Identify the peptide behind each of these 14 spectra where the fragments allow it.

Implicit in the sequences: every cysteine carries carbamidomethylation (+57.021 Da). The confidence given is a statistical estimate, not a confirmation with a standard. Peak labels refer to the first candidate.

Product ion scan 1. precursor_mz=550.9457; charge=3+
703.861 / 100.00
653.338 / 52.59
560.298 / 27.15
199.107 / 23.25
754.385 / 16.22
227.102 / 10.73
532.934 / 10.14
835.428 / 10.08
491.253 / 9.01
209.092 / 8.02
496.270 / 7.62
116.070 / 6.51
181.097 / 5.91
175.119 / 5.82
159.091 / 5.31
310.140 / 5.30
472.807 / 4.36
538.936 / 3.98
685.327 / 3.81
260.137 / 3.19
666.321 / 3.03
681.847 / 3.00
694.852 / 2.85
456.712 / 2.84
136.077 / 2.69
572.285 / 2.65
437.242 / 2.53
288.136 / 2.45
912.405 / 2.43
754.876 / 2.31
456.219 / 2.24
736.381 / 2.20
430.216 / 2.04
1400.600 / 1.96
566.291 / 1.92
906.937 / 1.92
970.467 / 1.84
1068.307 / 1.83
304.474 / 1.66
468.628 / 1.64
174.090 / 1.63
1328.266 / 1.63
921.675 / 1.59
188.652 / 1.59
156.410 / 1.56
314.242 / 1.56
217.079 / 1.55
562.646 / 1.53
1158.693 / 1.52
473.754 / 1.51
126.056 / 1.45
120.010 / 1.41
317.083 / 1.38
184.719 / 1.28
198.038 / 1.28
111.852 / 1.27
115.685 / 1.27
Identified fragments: 175.119 [y(1) +R]; 566.291 [y(4) +EYV]; 835.428 [y(7) +PTA]; 496.270 [y(8)(2+) +R]; 560.298 [y(9)(2+) +Q]; 653.338 [y(10)(2+) +W]; 703.861 [y(11)(2+) +T]; 754.385 [y(12)(2+) +T]; 694.852 [y(11)-H2O(2+)]; 227.102 [b(2)-H2O]; 116.070 [a(1)]; 181.097 [int(PT-H2O)]; 199.107 [int(PT)]; 260.137 [int(TW-CO)]; 288.136 [int(TW)]; 136.077 [immonium Y]; 159.091 [immonium W]
Leading candidate: (ac)-TTTWQRPTAEYVR, near certain, 99%
Precursor error: -0.5 ppm
Matched intensity: 73%
Species: Homo sapiens

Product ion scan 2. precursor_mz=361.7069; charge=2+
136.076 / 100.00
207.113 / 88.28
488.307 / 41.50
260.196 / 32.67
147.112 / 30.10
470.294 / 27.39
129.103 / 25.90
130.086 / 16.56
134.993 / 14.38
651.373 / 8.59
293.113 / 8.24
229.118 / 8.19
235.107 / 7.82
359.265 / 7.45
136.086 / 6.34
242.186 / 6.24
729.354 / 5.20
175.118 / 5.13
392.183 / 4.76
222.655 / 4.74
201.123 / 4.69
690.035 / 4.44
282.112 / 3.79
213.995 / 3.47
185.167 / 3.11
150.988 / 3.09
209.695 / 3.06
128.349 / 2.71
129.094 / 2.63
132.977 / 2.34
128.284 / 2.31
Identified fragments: 147.112 [y(1) +K]; 260.196 [y(2) +L]; 359.265 [y(3) +V]; 488.307 [y(4) +E]; 651.373 [y(5) +Y]; 235.107 [b(2) +AY]; 129.103 [y(1)-H2O]; 130.086 [y(1)-NH3]; 242.186 [y(2)-H2O]; 470.294 [y(4)-H2O]; 207.113 [a(2)]; 201.123 [int(EV-CO)]; 229.118 [int(EV)]; 293.113 [int(YE)]; 392.183 [int(YEV)]; 136.076 [immonium Y]
Leading candidate: AYEVLK, toss-up, 50%; or AYEVIK, toss-up, 50%

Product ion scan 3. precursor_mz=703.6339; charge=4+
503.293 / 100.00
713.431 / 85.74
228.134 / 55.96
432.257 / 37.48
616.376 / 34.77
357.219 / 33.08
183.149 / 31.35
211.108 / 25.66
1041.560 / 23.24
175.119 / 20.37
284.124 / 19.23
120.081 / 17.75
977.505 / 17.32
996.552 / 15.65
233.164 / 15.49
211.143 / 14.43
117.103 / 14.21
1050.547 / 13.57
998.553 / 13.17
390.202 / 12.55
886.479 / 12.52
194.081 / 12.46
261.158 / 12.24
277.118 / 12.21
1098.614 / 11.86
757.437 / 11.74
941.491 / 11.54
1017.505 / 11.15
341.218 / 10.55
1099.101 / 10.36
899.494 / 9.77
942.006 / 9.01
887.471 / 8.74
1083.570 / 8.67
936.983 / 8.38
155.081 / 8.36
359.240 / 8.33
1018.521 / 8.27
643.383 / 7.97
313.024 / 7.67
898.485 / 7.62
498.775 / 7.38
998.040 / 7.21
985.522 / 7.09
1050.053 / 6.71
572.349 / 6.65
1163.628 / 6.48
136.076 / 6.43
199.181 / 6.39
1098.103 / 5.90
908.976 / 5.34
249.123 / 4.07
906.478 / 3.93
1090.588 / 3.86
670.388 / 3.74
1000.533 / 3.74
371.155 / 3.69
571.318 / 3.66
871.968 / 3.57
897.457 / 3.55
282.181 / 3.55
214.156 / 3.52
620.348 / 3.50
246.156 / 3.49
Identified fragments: 175.119 [y(1) +R]; 432.257 [y(4) +GTV]; 503.293 [y(5) +A]; 616.376 [y(6) +L]; 713.431 [y(7) +P]; 357.219 [y(7)(2+)]; 899.494 [y(9) +GE]; 996.552 [y(10) +P]; 498.775 [y(10)(2+)]; 1083.570 [y(11) +S]; 941.491 [y(18)(2+)]; 998.040 [y(19)(2+) +L]; 1041.560 [y(20)(2+) +S]; 1098.103 [y(21)(2+) +I]; 228.134 [b(2) +VQ]; 341.218 [b(3) +L]; 985.522 [b(18)(2+)]; 1050.053 [b(19)(2+) +E]; 211.108 [b(2)-NH3]; 1000.533 [b(9)-NH3]; 155.081 [int(PG)]; 183.149 [int(PL-CO)]; 211.143 [int(PL)]; 233.164 [int(LF-CO)]; 249.123 [int(FE-CO)]; 261.158 [int(LF)]; 277.118 [int(FE)]; 282.181 [int(PLA)]; 284.124 [int(PGE)]; 371.155 [int(SPGE)]; 390.202 [int(LFE)]; 120.081 [immonium F]; 136.076 [immonium Y]; 1050.547 [b(19)(2+)+i]
Leading candidate: VQLFEISLSHGRVVYSPGEPLAGTVR, near certain, 99%
Precursor error: -0.5 ppm
Matched intensity: 74%
Species: Homo sapiens

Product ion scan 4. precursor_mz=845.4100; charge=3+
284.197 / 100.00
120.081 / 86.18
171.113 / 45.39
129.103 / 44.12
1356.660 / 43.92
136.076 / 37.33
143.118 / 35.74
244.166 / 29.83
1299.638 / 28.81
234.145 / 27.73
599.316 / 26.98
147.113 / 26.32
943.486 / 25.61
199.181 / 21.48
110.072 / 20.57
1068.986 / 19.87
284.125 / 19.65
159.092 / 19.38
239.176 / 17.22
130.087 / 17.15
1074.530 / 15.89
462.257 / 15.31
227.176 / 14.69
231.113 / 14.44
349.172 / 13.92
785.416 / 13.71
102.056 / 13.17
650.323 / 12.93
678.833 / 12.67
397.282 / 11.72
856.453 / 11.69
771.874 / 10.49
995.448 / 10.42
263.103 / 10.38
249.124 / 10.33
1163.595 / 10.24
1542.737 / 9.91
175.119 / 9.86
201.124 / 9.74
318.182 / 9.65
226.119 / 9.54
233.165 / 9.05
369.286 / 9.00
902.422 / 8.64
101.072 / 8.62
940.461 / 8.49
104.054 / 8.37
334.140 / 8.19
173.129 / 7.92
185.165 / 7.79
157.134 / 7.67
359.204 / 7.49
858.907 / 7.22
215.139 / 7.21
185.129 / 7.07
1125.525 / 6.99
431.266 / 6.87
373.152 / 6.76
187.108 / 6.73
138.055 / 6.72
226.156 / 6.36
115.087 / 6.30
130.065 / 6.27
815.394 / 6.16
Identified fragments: 147.113 [y(1) +K]; 234.145 [y(2) +S]; 349.172 [y(3) +D]; 462.257 [y(4) +L]; 599.316 [y(5) +H]; 785.416 [y(7) +SV]; 856.453 [y(8) +A]; 943.486 [y(9) +S]; 1074.530 [y(10) +M]; 1299.638 [y(12) +PQ]; 650.323 [y(12)(2+)]; 1356.660 [y(13) +G]; 678.833 [y(13)(2+)]; 1542.737 [y(14) +W]; 771.874 [y(14)(2+)]; 815.394 [y(15)(2+) +S]; 858.907 [y(16)(2+) +S]; 902.422 [y(17)(2+) +S]; 995.448 [y(19)(2+) +DA]; 1068.986 [y(20)(2+) +F]; 1125.525 [y(21)(2+) +I]; 171.113 [b(2) +GL]; 284.197 [b(3) +L]; 397.282 [b(4) +I]; 129.103 [y(1)-H2O]; 130.087 [y(1)-NH3]; 143.118 [a(2)]; 369.286 [a(4)]; 187.108 [int(SV)]; 199.181 [int(LL-CO)]; 226.119 [int(PQ)]; 227.176 [int(LL)]; 263.103 [int(FD)]; 334.140 [int(FDA)]; 101.072 [immonium Q]; 104.054 [immonium M]; 110.072 [immonium H]; 120.081 [immonium F]; 159.092 [immonium W]
Leading candidate: GLLIFDASSSWGPQMSASVHLDSK selected as M+1, very likely, 90%
Matched intensity: 75%
Species: Homo sapiens

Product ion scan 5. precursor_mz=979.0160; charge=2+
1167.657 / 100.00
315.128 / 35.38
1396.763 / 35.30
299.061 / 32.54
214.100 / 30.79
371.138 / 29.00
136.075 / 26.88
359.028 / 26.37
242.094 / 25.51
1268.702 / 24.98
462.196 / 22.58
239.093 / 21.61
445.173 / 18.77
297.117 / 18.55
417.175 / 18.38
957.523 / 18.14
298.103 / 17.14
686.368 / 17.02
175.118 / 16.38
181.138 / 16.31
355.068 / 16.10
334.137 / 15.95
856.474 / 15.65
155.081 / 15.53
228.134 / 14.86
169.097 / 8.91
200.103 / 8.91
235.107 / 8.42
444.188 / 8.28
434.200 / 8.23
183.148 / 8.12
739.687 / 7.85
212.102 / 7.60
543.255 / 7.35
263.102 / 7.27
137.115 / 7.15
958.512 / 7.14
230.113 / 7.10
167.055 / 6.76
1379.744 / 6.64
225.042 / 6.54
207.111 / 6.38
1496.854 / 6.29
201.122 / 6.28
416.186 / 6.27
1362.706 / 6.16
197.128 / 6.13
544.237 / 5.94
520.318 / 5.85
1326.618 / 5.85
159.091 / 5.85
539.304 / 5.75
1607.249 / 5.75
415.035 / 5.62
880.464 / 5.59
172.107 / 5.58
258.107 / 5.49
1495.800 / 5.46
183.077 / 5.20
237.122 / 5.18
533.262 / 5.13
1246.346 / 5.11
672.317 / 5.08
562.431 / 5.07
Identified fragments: 175.118 [y(1) +R]; 539.304 [y(5)]; 686.368 [y(6) +F]; 856.474 [y(8) +GI]; 957.523 [y(9) +T]; 1167.657 [y(11) +PI]; 1268.702 [y(12) +T]; 1396.763 [y(13) +Q]; 200.103 [b(2) +QA]; 315.128 [b(3) +D]; 462.196 [b(4) +F]; 1379.744 [y(13)-NH3]; 183.077 [b(2)-NH3]; 297.117 [b(3)-H2O]; 298.103 [b(3)-NH3]; 444.188 [b(4)-H2O]; 445.173 [b(4)-NH3]; 543.255 [b(5)-H2O]; 544.237 [b(5)-NH3]; 172.107 [a(2)]; 434.200 [a(4)]; 212.102 [int(QT-H2O)]; 228.134 [int(VQ)]; 230.113 [int(QT)]; 235.107 [int(DF-CO)]; 263.102 [int(DF)]; 334.137 [int(ADF)]
Leading candidate: QADFVQTPITGIFGGHIR, near certain, 99%
Precursor error: -2.2 ppm
Matched intensity: 52%
Species: Homo sapiens

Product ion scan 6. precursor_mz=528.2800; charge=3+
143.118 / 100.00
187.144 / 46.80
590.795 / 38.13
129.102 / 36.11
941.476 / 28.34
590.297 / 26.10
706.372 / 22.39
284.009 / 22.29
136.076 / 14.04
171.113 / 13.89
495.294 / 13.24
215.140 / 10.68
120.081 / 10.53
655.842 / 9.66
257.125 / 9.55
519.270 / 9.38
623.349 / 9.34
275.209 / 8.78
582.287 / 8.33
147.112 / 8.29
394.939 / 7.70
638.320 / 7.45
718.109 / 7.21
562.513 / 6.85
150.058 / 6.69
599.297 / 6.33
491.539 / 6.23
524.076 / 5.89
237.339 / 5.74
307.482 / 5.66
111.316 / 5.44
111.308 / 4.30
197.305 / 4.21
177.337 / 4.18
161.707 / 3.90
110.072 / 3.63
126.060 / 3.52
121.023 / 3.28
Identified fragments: 147.112 [y(1) +K]; 275.209 [y(2) +K]; 495.294 [y(4) +GY]; 623.349 [y(5) +Q]; 941.476 [y(8) +GFN]; 599.297 [y(10)(2+) +QQ]; 655.842 [y(11)(2+) +L]; 706.372 [y(12)(2+) +T]; 171.113 [b(2) +AV]; 129.102 [y(1)-H2O]; 590.795 [y(10)-NH3(2+)]; 143.118 [a(2)]; 187.144 [int(TL-CO)]; 215.140 [int(TL)]; 257.125 [int(QQ)]; 120.081 [immonium F]; 136.076 [immonium Y]
Leading candidate: AVTLQQGFNQGYKK selected as M+1, very likely, 90%
Matched intensity: 71%
Species: Homo sapiens

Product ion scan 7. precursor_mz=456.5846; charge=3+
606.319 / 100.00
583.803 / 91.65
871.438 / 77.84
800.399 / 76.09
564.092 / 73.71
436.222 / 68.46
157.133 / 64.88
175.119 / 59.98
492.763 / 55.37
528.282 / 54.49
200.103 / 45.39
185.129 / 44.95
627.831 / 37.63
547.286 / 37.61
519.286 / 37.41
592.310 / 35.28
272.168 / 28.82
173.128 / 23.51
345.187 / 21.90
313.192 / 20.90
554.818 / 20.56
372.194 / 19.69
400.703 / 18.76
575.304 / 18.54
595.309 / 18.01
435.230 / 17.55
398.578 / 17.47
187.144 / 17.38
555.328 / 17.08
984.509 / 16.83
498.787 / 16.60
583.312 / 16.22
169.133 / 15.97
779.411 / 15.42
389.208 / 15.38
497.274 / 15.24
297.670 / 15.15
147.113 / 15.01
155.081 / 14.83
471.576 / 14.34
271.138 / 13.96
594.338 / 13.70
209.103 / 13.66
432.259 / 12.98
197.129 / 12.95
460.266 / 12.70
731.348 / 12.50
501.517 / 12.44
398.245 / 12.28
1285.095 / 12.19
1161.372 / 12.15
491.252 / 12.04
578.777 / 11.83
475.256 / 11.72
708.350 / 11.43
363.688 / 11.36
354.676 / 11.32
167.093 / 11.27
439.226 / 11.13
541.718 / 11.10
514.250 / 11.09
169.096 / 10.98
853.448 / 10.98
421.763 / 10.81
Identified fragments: 175.119 [y(1) +R]; 432.259 [y(4) +SGL]; 519.286 [y(5) +S]; 606.319 [y(6) +S]; 372.194 [y(7)(2+) +H]; 800.399 [y(8) +G]; 400.703 [y(8)(2+)]; 871.438 [y(9) +A]; 436.222 [y(9)(2+)]; 492.763 [y(10)(2+) +L]; 528.282 [y(11)(2+) +A]; 592.310 [y(12)(2+) +Q]; 627.831 [y(13)(2+) +A]; 185.129 [b(2) +LA]; 583.312 [y(12)-H2O(2+)]; 583.803 [y(12)-NH3(2+)]; 157.133 [a(2)]; 200.103 [int(AQ)]; 271.138 [int(AQA)]
Leading candidate: LAQALAGHSSSGLR, near certain, 99%
Precursor error: +0.2 ppm
Matched intensity: 55%
Species: Homo sapiens

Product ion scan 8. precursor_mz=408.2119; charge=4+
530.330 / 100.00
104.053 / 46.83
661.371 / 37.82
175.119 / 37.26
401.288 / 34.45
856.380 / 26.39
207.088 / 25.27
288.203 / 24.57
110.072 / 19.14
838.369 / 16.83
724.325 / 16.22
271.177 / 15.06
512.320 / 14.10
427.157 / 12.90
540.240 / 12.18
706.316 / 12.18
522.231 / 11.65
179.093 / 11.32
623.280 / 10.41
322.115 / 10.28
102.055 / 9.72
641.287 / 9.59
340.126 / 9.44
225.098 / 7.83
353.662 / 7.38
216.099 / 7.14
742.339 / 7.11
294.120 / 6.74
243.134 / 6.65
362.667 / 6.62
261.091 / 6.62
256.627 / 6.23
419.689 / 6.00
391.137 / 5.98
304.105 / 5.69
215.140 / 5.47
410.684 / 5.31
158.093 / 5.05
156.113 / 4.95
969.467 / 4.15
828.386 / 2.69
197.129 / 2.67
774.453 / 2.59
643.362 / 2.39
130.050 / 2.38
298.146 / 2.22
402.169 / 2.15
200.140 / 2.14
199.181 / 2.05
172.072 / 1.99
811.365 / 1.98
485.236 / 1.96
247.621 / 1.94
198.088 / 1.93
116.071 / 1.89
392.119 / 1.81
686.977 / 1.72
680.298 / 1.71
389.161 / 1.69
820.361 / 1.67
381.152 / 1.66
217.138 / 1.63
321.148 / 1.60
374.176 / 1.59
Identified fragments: 175.119 [y(1) +R]; 288.203 [y(2) +L]; 401.288 [y(3) +I]; 530.330 [y(4) +E]; 661.371 [y(5) +M]; 774.453 [y(6) +I]; 340.126 [b(3) +DSH]; 427.157 [b(4) +S]; 540.240 [b(5) +L]; 641.287 [b(6) +T]; 321.148 [b(6)(2+)]; 742.339 [b(7) +T]; 856.380 [b(8) +N]; 969.467 [b(9) +I]; 485.236 [b(9)(2+)]; 158.093 [y(1)-NH3]; 271.177 [y(2)-NH3]; 512.320 [y(4)-H2O]; 643.362 [y(5)-H2O]; 322.115 [b(3)-H2O]; 522.231 [b(5)-H2O]; 623.280 [b(6)-H2O]; 724.325 [b(7)-H2O]; 362.667 [b(7)-H2O(2+)]; 838.369 [b(8)-H2O]; 419.689 [b(8)-H2O(2+)]; 828.386 [a(8)]; 197.129 [int(LT-H2O)]; 198.088 [int(TN-H2O)]; 207.088 [int(SH-H2O)]; 215.140 [int(LT)]; 216.099 [int(TN)]; 225.098 [int(SH)]; 243.134 [int(EI)]; 261.091 [int(ME)]; 374.176 [int(IME)]; 102.055 [immonium E]; 104.053 [immonium M]; 110.072 [immonium H]
Leading candidate: DSHSLTTNIMEILR, near certain, 99%
Precursor error: -0.4 ppm
Matched intensity: 86%
Species: Homo sapiens

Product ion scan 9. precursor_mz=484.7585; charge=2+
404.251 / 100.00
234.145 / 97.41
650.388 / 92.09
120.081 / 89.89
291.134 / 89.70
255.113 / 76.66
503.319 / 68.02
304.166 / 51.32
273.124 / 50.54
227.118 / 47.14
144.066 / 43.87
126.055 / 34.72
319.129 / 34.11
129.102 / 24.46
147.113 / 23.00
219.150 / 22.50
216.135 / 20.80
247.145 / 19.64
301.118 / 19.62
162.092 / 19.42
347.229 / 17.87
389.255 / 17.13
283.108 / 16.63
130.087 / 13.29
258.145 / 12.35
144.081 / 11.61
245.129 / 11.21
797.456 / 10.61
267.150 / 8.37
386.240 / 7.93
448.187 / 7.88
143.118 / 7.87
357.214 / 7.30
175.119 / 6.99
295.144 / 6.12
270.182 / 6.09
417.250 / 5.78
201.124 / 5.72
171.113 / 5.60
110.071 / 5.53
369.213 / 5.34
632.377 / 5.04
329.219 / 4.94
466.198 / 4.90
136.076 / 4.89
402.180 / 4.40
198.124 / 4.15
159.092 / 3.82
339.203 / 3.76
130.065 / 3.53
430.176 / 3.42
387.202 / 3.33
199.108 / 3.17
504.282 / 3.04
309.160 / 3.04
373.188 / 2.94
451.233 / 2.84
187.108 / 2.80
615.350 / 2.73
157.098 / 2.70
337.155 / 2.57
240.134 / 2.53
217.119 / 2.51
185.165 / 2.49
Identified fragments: 147.113 [y(1) +K]; 234.145 [y(2) +S]; 347.229 [y(3) +L]; 404.251 [y(4) +G]; 503.319 [y(5) +V]; 650.388 [y(6) +F]; 797.456 [y(7) +F]; 319.129 [b(2) +(ac)-EF]; 466.198 [b(3) +F]; 129.102 [y(1)-H2O]; 130.087 [y(1)-NH3]; 216.135 [y(2)-H2O]; 217.119 [y(2)-NH3]; 329.219 [y(3)-H2O]; 386.240 [y(4)-H2O]; 632.377 [y(6)-H2O]; 301.118 [b(2)-H2O]; 448.187 [b(3)-H2O]; 144.066 [a(1)]; 291.134 [a(2)]; 143.118 [int(GL-CO)]; 157.098 [int(VG)]; 171.113 [int(GL)]; 201.124 [int(LS)]; 219.150 [int(FV-CO)]; 240.134 [int(GLS-H2O)]; 247.145 [int(FV)]; 258.145 [int(GLS)]; 267.150 [int(FF-CO)]; 270.182 [int(VGL)]; 295.144 [int(FF)]; 304.166 [int(FVG)]; 357.214 [int(VGLS)]; 417.250 [int(FVGL)]; 451.233 [int(FFVG)]; 120.081 [immonium F]
Leading candidate: (ac)-EFFVGLSK, near certain, 99%
Precursor error: +1.0 ppm
Matched intensity: 73%

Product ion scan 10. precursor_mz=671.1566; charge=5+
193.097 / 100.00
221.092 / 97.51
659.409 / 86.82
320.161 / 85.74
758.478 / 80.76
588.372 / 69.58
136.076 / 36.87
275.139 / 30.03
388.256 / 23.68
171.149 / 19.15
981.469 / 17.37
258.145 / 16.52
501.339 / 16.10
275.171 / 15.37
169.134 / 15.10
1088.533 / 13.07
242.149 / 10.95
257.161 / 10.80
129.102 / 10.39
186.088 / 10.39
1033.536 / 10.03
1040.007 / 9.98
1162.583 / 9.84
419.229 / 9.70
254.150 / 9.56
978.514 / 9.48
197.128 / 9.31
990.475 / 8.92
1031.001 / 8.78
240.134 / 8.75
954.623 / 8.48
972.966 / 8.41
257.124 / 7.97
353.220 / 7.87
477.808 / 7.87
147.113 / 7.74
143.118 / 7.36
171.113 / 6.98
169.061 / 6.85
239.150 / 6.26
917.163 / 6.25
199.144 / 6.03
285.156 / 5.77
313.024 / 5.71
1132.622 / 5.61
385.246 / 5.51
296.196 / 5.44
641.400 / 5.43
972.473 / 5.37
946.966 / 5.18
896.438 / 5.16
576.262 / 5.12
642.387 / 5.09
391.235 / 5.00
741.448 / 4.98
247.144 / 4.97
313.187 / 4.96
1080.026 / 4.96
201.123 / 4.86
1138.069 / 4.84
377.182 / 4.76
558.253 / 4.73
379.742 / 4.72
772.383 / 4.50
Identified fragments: 147.113 [y(1) +K]; 275.171 [y(2) +Q]; 388.256 [y(3) +L]; 501.339 [y(4) +L]; 588.372 [y(5) +S]; 659.409 [y(6) +A]; 758.478 [y(7) +V]; 379.742 [y(7)(2+)]; 477.808 [y(9)(2+) +PV]; 978.514 [y(28)(3+)]; 221.092 [b(2) +GY]; 320.161 [b(3) +V]; 419.229 [b(4) +V]; 129.102 [y(1)-H2O]; 257.161 [y(2)-H2O]; 258.145 [y(2)-NH3]; 641.400 [y(6)-H2O]; 642.387 [y(6)-NH3]; 741.448 [y(7)-NH3]; 946.966 [b(18)-NH3(2+)]; 193.097 [a(2)]; 391.235 [a(4)]; 143.118 [int(VA-CO)]; 169.134 [int(PV-CO)]; 171.113 [int(VA)]; 171.149 [int(VV-CO)]; 186.088 [int(GQ)]; 197.128 [int(PV)]; 199.144 [int(VV)]; 201.123 [int(SL)]; 242.149 [int(LQ)]; 257.124 [int(GQA)]; 285.156 [int(VGQ)]; 296.196 [int(PVV)]; 313.187 [int(QAL)]; 385.246 [int(ASLL)]; 136.076 [immonium Y]
Leading candidate: GYVVGQALQLHADVENQSGKDTSPVVASLLQK, very likely, 90%
Precursor error: -0.1 ppm
Matched intensity: 79%
Species: Homo sapiens

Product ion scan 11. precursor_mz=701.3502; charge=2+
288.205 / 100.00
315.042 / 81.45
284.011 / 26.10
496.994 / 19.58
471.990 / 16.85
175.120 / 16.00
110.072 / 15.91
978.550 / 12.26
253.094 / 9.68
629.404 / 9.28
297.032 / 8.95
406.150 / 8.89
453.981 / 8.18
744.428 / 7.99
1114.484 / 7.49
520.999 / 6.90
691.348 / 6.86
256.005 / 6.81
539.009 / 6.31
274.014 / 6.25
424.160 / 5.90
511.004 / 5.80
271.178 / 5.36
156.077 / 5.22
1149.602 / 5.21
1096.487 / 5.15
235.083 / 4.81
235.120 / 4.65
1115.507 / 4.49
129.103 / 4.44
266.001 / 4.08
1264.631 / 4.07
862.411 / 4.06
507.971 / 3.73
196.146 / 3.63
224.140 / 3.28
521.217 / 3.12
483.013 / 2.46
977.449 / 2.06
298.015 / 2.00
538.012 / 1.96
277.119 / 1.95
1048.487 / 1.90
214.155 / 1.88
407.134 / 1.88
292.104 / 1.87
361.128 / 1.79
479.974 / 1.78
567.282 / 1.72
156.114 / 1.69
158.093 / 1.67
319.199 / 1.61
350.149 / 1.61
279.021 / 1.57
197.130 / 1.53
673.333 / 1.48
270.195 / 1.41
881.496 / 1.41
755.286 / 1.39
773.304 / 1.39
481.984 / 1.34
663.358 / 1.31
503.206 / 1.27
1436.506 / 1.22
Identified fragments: 175.120 [y(1) +R]; 288.205 [y(2) +I]; 629.404 [y(5) +LLD]; 744.428 [y(6) +D]; 881.496 [y(7) +H]; 978.550 [y(8) +P]; 1149.602 [y(10) +GN]; 1264.631 [y(11) +N(deam)]; 253.094 [b(2) +HN(deam)]; 424.160 [b(4) +GN]; 521.217 [b(5) +P]; 773.304 [b(7) +HD]; 1114.484 [b(10) +LLD]; 158.093 [y(1)-NH3]; 270.195 [y(2)-H2O]; 271.178 [y(2)-NH3]; 235.083 [b(2)-H2O]; 292.104 [b(3)-H2O]; 406.150 [b(4)-H2O]; 407.134 [b(4)-NH3]; 503.206 [b(5)-H2O]; 755.286 [b(7)-H2O]; 1096.487 [b(10)-H2O]; 235.120 [int(PH)]; 350.149 [int(PHD)]; 691.348 [int(PHDLLD)]; 110.072 [immonium H]
Leading candidate: HN(deam)GNPHDLLDIR, near certain, 99%
Precursor error: +4.4 ppm
Matched intensity: 49%
Species: Homo sapiens

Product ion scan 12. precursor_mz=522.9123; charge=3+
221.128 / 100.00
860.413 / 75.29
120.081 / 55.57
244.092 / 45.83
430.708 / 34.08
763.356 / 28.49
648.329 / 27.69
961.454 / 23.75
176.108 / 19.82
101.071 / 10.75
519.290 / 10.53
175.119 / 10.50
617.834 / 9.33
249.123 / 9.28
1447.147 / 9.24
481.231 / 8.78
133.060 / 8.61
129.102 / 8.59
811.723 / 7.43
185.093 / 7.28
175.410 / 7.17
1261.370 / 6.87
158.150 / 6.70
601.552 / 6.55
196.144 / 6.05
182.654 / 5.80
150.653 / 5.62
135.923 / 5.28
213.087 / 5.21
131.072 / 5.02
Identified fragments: 175.119 [y(1) +R]; 519.290 [y(4) +SKE]; 648.329 [y(5) +E]; 763.356 [y(6) +D]; 860.413 [y(7) +P]; 430.708 [y(7)(2+)]; 961.454 [y(8) +T]; 481.231 [y(8)(2+)]; 249.123 [b(2) +TF]; 221.128 [a(2)]; 185.093 [int(PD-CO)]; 213.087 [int(PD)]; 120.081 [immonium F]
Leading candidate: TFDQ(deam)LTPDESKER, very likely, 95%; or TFDQLTPDESKER selected as M+1, long shot, 5%
Precursor error: -3.7 ppm
Matched intensity: 69%
Species: Homo sapiens

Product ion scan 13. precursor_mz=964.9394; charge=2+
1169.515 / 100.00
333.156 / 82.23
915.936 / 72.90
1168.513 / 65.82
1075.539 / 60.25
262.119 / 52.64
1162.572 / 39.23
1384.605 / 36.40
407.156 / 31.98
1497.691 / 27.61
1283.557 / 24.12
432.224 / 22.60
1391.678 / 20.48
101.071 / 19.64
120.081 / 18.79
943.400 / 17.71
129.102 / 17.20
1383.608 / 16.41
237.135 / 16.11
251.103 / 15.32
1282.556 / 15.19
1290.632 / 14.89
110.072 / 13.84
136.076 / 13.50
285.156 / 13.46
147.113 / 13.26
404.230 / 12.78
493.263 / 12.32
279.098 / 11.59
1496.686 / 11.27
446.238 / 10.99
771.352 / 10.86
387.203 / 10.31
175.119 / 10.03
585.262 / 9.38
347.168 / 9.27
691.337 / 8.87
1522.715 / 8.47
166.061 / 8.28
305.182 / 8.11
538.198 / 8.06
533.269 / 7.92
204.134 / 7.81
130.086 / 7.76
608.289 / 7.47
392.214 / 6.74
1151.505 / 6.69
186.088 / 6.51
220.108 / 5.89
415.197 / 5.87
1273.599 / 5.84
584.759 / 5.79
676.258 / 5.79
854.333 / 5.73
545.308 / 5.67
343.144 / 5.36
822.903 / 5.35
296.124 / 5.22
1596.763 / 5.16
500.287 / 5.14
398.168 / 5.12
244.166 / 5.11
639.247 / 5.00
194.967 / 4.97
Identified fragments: 147.113 [y(1) +K]; 204.134 [y(2) +G]; 305.182 [y(3) +T]; 392.214 [y(4) +S]; 493.263 [y(5) +T]; 608.289 [y(6) +D]; 771.352 [y(7) +Y]; 943.400 [y(9) +GD]; 1168.513 [y(11) +PQ]; 584.759 [y(11)(2+)]; 1282.556 [y(12) +N]; 1383.608 [y(13) +T]; 1496.686 [y(14) +L]; 262.119 [b(2) +FN]; 333.156 [b(3) +A]; 432.224 [b(4) +V]; 545.308 [b(5) +L]; 129.102 [y(1)-H2O]; 130.086 [y(1)-NH3]; 415.197 [b(4)-NH3]; 404.230 [a(4)]; 285.156 [int(NAV)]; 398.168 [int(PQGD)]; 676.258 [int(PQGDYD)]; 101.071 [immonium Q]; 120.081 [immonium F]; 136.076 [immonium Y]; 585.262 [y(11)(2+)+i]; 1169.515 [y(11)+i]; 1283.557 [y(12)+i]; 1384.605 [y(13)+i]; 1497.691 [y(14)+i]
Leading candidate: FNAVLTNPQGDYDTSTGK selected as M+1, toss-up, 45%; or FNAVLTN(deam)PQGDYDTSTGK, toss-up, 40%
Species: Homo sapiens

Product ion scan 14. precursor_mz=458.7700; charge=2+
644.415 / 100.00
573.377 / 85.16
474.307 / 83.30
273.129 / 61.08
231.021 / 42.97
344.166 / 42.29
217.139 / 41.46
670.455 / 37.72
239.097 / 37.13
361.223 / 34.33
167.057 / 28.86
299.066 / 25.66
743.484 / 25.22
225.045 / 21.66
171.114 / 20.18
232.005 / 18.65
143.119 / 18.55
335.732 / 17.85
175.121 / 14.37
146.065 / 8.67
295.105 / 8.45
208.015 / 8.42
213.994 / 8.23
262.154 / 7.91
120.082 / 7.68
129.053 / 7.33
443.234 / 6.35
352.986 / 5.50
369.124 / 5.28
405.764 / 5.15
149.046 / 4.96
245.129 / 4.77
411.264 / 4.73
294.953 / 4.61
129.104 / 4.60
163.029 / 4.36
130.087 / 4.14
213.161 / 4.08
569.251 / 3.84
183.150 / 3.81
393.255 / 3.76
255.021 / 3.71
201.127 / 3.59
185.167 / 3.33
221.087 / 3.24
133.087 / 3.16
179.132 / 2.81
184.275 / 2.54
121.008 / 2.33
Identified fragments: 175.121 [y(1) +R]; 262.154 [y(2) +S]; 361.223 [y(3) +V]; 474.307 [y(4) +L]; 573.377 [y(5) +V]; 644.415 [y(6) +A]; 743.484 [y(7) +V]; 273.129 [b(2) +(ac)-MV]; 344.166 [b(3) +A]; 443.234 [b(4) +V]; 245.129 [y(2)-NH3]; 146.065 [a(1)]; 143.119 [int(VA-CO)]; 171.114 [int(VA)]; 185.167 [int(VL-CO)]; 213.161 [int(VL)]
Leading candidate: (ac)-MVAVLVSR, near certain, 99%
Precursor error: +4.7 ppm
Matched intensity: 57%
Species: Homo sapiens

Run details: The origin of the sample is Homo sapiens. Digestion was done with trypsin. Precursors were fragmented using HCD.